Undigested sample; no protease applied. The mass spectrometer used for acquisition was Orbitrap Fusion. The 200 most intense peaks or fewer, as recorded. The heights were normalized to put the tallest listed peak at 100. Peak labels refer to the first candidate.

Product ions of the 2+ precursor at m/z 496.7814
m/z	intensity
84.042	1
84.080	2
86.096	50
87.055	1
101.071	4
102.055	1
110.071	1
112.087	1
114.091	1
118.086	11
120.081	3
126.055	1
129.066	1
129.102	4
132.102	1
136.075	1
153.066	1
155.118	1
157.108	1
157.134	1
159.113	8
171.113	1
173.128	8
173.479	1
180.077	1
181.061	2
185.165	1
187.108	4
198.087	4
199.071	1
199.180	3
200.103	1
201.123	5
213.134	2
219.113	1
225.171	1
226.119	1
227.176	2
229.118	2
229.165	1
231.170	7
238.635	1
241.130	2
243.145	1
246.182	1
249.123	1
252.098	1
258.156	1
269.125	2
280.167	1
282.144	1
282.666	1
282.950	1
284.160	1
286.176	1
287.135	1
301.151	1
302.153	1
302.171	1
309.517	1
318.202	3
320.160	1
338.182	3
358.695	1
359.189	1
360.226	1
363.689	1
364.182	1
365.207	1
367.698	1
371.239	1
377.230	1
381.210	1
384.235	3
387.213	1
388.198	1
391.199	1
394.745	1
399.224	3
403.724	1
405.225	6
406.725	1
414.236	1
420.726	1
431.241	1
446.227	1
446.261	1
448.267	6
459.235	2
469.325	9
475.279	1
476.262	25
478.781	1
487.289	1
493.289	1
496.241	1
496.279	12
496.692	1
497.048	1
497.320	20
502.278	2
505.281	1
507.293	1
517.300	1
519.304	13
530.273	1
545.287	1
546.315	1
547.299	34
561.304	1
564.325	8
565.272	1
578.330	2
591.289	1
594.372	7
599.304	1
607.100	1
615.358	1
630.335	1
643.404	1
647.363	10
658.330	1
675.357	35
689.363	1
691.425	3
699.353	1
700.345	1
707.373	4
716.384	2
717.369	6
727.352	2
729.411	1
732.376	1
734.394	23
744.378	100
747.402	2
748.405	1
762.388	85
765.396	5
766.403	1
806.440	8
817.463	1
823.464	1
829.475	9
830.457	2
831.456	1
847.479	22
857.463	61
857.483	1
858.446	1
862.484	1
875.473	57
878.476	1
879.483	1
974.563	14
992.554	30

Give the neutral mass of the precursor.
The expression (m/z − 1.00728) × 2 evaluates to 991.548 Da.

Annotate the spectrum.
118.086 [y1], 231.170 [y2], 318.202 [y3], 446.261 [y4], 517.300 [y5], 258.156 [b2], 405.225 [b3], 476.262 [b4], 238.635 [b4 2+], 547.299 [b5], 675.357 [b6], 338.182 [b6 2+], 762.388 [b7], 875.473 [b8], 241.130 [b2-NH3], 387.213 [b3-H2O], 388.198 [b3-NH3], 459.235 [b4-NH3], 530.273 [b5-NH3], 658.330 [b6-NH3], 744.378 [b7-H2O], 857.463 [b8-H2O], 858.446 [b8-NH3], 377.230 [a3], 448.267 [a4], 519.304 [a5], 647.363 [a6], 734.394 [a7], 847.479 [a8], 992.554 [precursor], 173.128 [int SL-CO], 200.103 [int AQ], 201.123 [int SL], 219.113 [int FA], 249.123 [int TF], 269.125 [int AQS-H2O], 287.135 [int AQS], 320.160 [int TFA], 391.199 [int TFAA], 86.096 [immonium L/I], 101.071 [immonium Q], 112.087 [immonium R-NH3], 120.081 [immonium F]

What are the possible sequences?
  RTFAAQSLV | near certain, 99%